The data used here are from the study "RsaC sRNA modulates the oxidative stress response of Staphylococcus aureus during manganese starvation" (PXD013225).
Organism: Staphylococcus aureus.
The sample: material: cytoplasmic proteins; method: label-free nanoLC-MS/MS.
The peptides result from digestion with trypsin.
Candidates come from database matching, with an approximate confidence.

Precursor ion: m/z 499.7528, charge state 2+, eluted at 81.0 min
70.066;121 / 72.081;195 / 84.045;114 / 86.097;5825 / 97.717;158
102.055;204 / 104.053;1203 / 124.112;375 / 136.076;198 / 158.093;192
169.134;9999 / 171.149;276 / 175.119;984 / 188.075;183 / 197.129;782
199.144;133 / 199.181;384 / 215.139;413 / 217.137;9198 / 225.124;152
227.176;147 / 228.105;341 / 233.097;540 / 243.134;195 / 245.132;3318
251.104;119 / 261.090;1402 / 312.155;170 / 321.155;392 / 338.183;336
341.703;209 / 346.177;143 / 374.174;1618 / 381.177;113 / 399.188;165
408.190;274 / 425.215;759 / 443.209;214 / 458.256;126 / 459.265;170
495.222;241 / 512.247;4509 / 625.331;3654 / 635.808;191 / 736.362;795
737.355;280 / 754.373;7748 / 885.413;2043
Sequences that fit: {"LMEISSYR": 0.99}
Molecular formula: C43H71N11O14S | Monoisotopic mass: 997.4903 Da | Precursor error: +0.8 ppm | Share of listed intensity explained: 76% | Bonds covered: 7 of 7 | Taxon: Staphylococcus aureus | Neutral mass: 997.491 Da
Fragment matches: a2 = 217.137 | y6 = 754.373 | imm(L/I) = 86.097 | y4 = 512.247 | y5 = 625.331 | b2 = 245.132 | y7 = 885.413 | b3 = 374.174 | int. ME = 261.090 | imm(M) = 104.053 | y1 = 175.119 | y6-H2O = 736.362 | y3 = 425.215 | int. ME-CO = 233.097 | int. EI-CO = 215.139 | y2-NH3 = 321.155 | y2 = 338.183 | y3-NH3 = 408.190 | y4-NH3 = 495.222 | y7++ = 443.209 | imm(E) = 102.055 | imm(Y) = 136.076 | int. EI = 243.134 | y1-NH3 = 158.093 | int. EI-H2O = 225.124 | a3 = 346.177 | int. SY = 251.104 | imm(E-H2O) = 84.045